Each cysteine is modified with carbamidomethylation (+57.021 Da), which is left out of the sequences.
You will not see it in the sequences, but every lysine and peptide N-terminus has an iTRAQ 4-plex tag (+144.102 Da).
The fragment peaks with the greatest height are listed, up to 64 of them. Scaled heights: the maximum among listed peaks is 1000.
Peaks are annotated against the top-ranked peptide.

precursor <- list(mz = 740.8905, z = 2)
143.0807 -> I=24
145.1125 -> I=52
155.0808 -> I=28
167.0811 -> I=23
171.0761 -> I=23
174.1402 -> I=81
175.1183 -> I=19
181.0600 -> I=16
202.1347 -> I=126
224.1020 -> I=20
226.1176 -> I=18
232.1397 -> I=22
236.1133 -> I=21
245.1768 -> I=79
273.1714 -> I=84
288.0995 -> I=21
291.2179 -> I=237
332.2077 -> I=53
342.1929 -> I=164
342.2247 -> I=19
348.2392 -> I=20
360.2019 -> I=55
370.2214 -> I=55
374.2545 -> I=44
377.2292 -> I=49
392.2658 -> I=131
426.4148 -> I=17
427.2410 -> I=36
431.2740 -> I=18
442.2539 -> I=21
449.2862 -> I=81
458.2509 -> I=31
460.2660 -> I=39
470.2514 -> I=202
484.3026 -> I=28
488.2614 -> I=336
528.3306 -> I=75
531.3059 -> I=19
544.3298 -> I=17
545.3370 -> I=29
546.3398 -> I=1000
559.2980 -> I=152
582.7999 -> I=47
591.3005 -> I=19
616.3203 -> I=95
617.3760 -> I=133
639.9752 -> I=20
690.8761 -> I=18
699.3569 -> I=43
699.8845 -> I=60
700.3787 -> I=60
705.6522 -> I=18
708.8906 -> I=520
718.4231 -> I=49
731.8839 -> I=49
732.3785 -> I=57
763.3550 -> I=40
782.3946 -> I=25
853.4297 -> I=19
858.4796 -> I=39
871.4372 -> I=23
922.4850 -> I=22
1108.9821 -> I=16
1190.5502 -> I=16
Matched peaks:
155.0808,int PG
174.1402,a1
202.1347,b1
226.1176,int APG
245.1768,a2
273.1714,b2
291.2179,y1
332.2077,a3
342.1929,b3-H2O
360.2019,b3
374.2545,y2-H2O
392.2658,y2
431.2740,y3-H2O
449.2862,y3
460.2660,a4
470.2514,b4-H2O
488.2614,b4
528.3306,y4-H2O
531.3059,a5
546.3398,y4
559.2980,b5
616.3203,b6
617.3760,y5
699.3569,b7-CH4SO
708.8906,parent-CH4SO++
718.4231,y6
731.8839,parent-H2O++
732.3785,parent-NH3++
763.3550,b7
858.4796,y8-CH4SO
922.4850,y8
1190.5502,b12
Best match: GASQAGM[Oxidation]TAPGTK
How sure: 99%
Mods: oxidation on M7; Calculated mass: 1479.7595 Da; Precursor mass error: +4.7 ppm; Share of listed intensity explained: 82%; Backbone bonds with an ion: 12 of 12; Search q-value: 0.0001; Protein: Calponin-1 (CNN1, P51911); Position in protein: 213-225; Neutral mass: 1479.766 Da; Order taken from the database: none

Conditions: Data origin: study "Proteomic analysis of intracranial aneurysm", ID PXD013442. Derived from Homo sapiens. Experimental condition: material: brain vessel tissue; groups in itraq mix: control and three intracranial aneurysm subgroups (pooled). The protein sample was treated with trypsin for digestion. Mass spectrometer LTQ Orbitrap, fragmentation HCD.